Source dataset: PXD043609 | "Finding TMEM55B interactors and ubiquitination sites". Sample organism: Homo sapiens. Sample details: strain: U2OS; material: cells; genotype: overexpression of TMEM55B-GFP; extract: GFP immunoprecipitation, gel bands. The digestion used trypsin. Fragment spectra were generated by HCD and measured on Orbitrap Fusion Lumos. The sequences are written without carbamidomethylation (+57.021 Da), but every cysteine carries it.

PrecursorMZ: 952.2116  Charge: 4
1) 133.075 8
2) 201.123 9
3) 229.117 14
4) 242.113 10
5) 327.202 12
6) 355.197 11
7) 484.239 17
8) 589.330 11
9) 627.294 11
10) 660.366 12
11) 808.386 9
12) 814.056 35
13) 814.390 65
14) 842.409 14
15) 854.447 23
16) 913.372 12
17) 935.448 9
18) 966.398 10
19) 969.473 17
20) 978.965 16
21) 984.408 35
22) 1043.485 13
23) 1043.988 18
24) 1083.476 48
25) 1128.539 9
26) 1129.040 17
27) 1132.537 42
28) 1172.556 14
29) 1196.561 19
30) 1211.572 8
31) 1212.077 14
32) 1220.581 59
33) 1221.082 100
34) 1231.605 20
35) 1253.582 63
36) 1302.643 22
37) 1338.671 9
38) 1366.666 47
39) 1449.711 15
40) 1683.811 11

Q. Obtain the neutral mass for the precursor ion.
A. 3804.817 Da, the result of (m/z minus 1.00728) times 4.

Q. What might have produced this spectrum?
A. VEMEDAHTAVIGLPSGLESWSFFAVYDGHAGSQVAK [99%]

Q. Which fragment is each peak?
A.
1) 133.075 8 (n/a)
2) 201.123 9 (a2)
3) 229.117 14 (b2)
4) 242.113 10 (internal-PSG)
5) 327.202 12 (n/a)
6) 355.197 11 (internal-GLPS)
7) 484.239 17 (internal-PSGLE)
8) 589.330 11 (y6)
9) 627.294 11 (b12++)
10) 660.366 12 (y7)
11) 808.386 9 (n/a)
12) 814.056 35 (y23+++)
13) 814.390 65 (y23+++ isotope)
14) 842.409 14 (y16++)
15) 854.447 23 (y9)
16) 913.372 12 (b8)
17) 935.448 9 (y17++)
18) 966.398 10 (b9-H2O)
19) 969.473 17 (y10)
20) 978.965 16 (y18++)
21) 984.408 35 (b9)
22) 1043.485 13 (y19++)
23) 1043.988 18 (y19++ isotope)
24) 1083.476 48 (b10)
25) 1128.539 9 (y21++)
26) 1129.040 17 (y21++ isotope)
27) 1132.537 42 (y11)
28) 1172.556 14 (n/a)
29) 1196.561 19 (b11)
30) 1211.572 8 (y23-H2O++)
31) 1212.077 14 (y23-NH3++)
32) 1220.581 59 (y23++)
33) 1221.082 100 (y23++ isotope)
34) 1231.605 20 (y12)
35) 1253.582 63 (b12)
36) 1302.643 22 (y13)
37) 1338.671 9 (a13)
38) 1366.666 47 (b13)
39) 1449.711 15 (y14)
40) 1683.811 11 (y16)

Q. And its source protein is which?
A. Protein phosphatase 1A (PPM1A, P35813), residues 34 to 69.

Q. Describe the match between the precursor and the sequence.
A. Referenced to the computed m/z of 952.2096, the error is +2.1 ppm.

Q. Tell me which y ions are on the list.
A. y6, y7, y9, y10, y11, y12, y13, y14, y16, y17, y18, y19, y21 and y23.